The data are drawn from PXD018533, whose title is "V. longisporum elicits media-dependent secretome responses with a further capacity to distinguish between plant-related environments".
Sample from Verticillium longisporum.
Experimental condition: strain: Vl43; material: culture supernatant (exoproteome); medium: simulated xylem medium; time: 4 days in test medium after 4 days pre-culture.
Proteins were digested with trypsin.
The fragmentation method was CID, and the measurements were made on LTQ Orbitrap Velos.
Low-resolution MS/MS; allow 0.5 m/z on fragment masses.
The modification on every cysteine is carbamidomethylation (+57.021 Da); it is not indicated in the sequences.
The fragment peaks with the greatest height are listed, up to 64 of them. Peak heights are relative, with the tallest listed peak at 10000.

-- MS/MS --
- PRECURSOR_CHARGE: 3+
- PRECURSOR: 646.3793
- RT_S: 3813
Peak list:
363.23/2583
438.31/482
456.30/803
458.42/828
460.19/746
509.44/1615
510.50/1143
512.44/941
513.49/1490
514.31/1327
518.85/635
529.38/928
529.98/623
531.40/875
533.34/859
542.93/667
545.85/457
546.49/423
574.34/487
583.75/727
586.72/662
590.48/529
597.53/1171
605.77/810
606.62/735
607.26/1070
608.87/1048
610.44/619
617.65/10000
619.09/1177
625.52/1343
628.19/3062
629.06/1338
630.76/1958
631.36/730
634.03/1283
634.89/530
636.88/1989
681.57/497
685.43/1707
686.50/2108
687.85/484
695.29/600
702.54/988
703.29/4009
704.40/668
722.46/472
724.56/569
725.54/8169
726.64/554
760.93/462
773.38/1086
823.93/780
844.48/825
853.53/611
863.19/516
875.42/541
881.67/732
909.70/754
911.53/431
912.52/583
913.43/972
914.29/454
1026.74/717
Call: AGLFNTVPIIGQ[+0.9840]PVAAVLR (70%)
Ion assignments:
  363.23 y7(2+)
  456.30 y9(2+)
  458.42 y4
  529.38 y5
  533.34 b11-H2O(2+)
  607.26 b12(2+)
  617.65 y12(2+)
  628.19 y6
  629.06 y6+i
  703.29 b7
  704.40 b7+i
  725.54 y7
  726.64 y7+i
  911.53 y9
  913.43 b9
  914.29 b9+i